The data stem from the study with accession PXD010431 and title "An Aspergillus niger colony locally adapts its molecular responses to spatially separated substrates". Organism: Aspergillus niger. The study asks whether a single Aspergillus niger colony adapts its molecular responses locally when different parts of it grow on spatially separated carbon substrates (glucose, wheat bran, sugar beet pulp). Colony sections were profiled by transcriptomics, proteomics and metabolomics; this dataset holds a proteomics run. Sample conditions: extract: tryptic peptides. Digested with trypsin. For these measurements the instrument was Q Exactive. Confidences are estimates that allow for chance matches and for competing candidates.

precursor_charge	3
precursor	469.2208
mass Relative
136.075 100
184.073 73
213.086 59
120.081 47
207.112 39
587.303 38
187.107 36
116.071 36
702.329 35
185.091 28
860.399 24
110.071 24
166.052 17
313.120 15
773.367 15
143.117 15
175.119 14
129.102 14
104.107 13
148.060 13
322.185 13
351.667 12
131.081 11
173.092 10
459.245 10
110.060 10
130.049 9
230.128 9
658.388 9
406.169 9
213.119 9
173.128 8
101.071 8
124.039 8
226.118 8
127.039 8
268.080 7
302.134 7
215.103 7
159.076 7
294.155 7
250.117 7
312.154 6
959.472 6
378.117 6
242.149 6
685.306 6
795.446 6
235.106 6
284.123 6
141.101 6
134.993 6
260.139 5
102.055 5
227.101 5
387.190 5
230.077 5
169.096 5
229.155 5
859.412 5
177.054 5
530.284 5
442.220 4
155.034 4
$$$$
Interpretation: AYPDVSAN[+0.9840]GAHFR, confident
Modifications: deamidation on N8
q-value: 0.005
Residues the ladder does not order: A1-Y2, P3-D4
Peak assignments:
  110.071 H immonium
  120.081 F immonium
  131.081 internal-SA-CO
  136.075 Y immonium
  159.076 internal-SA
  169.096 internal-VS-H2O
  175.119 y_1
  185.091 internal-PD-CO
  187.107 internal-VS
  207.112 a_2
  213.086 internal-PD
  215.103 internal-DV
  230.128 y_3++
  235.106 b_2
  284.123 internal-DVS-H2O
  294.155 y_5++
  302.134 internal-DVS
  312.154 internal-PDV
  322.185 y_2
  351.667 y_6++
  387.190 y_7++
  442.220 y_3-NH3
  459.245 y_3
  530.284 y_4
  587.303 y_5
  685.306 y_6-NH3
  702.329 y_6
  773.367 y_7
  860.399 y_8
  959.472 y_9